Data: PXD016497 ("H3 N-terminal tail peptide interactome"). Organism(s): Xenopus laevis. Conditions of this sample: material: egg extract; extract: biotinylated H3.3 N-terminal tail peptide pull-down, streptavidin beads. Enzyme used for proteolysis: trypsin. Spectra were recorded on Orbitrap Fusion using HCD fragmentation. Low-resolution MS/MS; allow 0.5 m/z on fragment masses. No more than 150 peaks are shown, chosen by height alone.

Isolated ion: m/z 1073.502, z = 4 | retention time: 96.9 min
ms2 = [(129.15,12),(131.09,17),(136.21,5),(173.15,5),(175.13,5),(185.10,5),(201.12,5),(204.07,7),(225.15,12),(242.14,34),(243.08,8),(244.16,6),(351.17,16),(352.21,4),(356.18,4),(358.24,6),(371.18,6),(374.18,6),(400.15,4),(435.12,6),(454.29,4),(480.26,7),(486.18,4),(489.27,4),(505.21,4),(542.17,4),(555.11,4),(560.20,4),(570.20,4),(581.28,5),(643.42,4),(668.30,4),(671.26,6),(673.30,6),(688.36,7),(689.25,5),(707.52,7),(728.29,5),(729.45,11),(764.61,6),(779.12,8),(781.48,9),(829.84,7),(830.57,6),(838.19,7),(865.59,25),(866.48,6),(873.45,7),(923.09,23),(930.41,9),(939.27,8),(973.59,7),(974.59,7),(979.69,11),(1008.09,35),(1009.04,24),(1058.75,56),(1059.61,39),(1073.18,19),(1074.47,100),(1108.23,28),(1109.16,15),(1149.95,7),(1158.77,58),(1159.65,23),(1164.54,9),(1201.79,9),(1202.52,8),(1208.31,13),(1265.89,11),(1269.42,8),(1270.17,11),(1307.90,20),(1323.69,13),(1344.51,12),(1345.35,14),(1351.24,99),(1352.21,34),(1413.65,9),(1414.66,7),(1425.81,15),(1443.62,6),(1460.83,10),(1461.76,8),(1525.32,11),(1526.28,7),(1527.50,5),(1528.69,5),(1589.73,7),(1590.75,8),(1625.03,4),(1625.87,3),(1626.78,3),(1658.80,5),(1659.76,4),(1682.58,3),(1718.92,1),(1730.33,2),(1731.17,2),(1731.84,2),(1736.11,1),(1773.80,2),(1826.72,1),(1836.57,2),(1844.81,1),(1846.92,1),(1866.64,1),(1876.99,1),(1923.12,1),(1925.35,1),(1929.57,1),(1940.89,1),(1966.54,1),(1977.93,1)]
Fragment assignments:
| m/z | ion |
|---|---|
| 204.07 | y2 +GK |
| 351.17 | y3 +F |
| 480.26 | y4 +E |
| 581.28 | y5 +T |
| 728.29 | y6 +F |
| 1413.65 | y12 |
| 707.52 | y12++ |
| 1658.80 | y14 +MN |
| 829.84 | y14++ |
| 865.59 | y15++ +A |
| 1844.81 | y16 +D |
| 923.09 | y16++ |
| 1008.09 | y18++ +GI |
| 1058.75 | y19++ +T |
| 1108.23 | y20++ +V |
| 1158.77 | y21++ +T |
| 1208.31 | y22++ +V |
| 1265.89 | y23++ +D |
| 1460.83 | y27++ |
| 1525.32 | y28++ +E |
| 1625.03 | y30++ +AK |
| 1164.54 | y32+++ +EL |
| 1269.42 | y35+++ +SDL |
| 1307.90 | y36+++ +D |
| 242.14 | b2 +LQ |
| 371.18 | b3 +E |
| 486.18 | b4 +D |
| 688.36 | b6 +SD |
| 930.41 | b8 +LE |
| 1589.73 | b14 |
| 939.27 | b17++ +GDD |
| 129.15 | y1-H2O |
| 225.15 | b2-NH3 |
| 671.26 | b6-NH3 |
| 979.69 | y17++ or b18-H2O++ |
| 352.21 | y3 iso1 |
| 1414.66 | y12 iso1 |
| 1590.75 | b14 iso1 |
| 1659.76 | y14 iso1 |
Likeliest peptide: LQEDSDLELAKEAFGDDVTVTGIDAMNPSTREDFTEFGK (prob. 99%)
Bonds covered: 25 of 38; Precursor neutral mass: 4289.979 Da